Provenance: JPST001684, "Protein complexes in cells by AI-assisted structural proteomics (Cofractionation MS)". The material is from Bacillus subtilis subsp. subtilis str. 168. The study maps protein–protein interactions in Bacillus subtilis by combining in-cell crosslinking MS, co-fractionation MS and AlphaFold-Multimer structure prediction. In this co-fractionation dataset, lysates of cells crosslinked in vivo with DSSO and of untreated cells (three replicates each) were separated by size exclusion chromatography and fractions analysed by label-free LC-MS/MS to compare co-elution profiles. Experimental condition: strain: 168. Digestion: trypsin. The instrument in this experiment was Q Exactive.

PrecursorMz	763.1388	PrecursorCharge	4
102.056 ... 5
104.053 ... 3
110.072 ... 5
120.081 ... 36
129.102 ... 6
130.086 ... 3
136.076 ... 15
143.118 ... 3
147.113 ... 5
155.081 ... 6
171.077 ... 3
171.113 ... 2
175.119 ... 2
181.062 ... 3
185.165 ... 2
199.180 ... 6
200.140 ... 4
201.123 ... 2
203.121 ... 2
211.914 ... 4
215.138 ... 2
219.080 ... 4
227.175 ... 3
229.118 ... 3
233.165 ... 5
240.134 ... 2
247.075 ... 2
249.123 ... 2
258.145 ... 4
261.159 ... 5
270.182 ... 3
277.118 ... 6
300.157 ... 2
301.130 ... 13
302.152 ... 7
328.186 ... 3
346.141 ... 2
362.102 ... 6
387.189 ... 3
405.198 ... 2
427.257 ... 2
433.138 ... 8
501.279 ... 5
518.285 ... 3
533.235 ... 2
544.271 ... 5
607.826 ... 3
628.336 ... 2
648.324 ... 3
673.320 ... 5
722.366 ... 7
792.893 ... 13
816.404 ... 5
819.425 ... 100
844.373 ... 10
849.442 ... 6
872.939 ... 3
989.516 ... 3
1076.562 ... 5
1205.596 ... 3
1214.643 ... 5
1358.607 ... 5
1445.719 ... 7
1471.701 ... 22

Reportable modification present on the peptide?
None.

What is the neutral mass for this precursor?
The m/z less the proton mass (1.00728), all multiplied by 4, is 3048.526 Da.

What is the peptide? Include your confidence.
{"YHGQMNIKEEQIILFESGIPGFLEEK": 0.99}

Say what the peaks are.
819.425 -> y7, 120.081 -> Imm-F, 1471.701 -> b12, 136.076 -> Imm-Y, 301.130 -> b2, 792.893 -> b13^2+, 844.373 -> b7, 302.152 -> internal-PGF, 722.366 -> y6, 277.118 -> internal-FE, 199.180 -> internal-II-CO, 849.442 -> b14^2+, 129.102 -> y1-H2O, 155.081 -> internal-PG, 261.159 -> internal-LF, 1358.607 -> b11, 110.072 -> Imm-H, 102.056 -> Imm-E, 233.165 -> internal-LF-CO, 673.320 -> internal-PGFLEE, 1076.562 -> y10, 147.113 -> y1, 258.145 -> y2-H2O, 387.189 -> y3-H2O, 143.118 -> internal-GI-CO, 989.516 -> y9, 648.324 -> y5-NH3, 227.175 -> internal-II, 104.053 -> Imm-M, 130.086 -> y1-NH3, 518.285 -> y4, 1205.596 -> y11, 171.113 -> internal-GI, 249.123 -> internal-FE-CO, 405.198 -> y3

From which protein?
Flagellar assembly factor FliW (fliW, P96503), residues 7 to 32.

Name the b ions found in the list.
b2, b7, b11, b12, b13 and b14.

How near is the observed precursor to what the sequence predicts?
The expected m/z is 763.1389, making the error -0.2 ppm.

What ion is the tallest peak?
m/z 819.425 is assigned as y7, that is, the last 7 residues (PGFLEEK), charge 1+.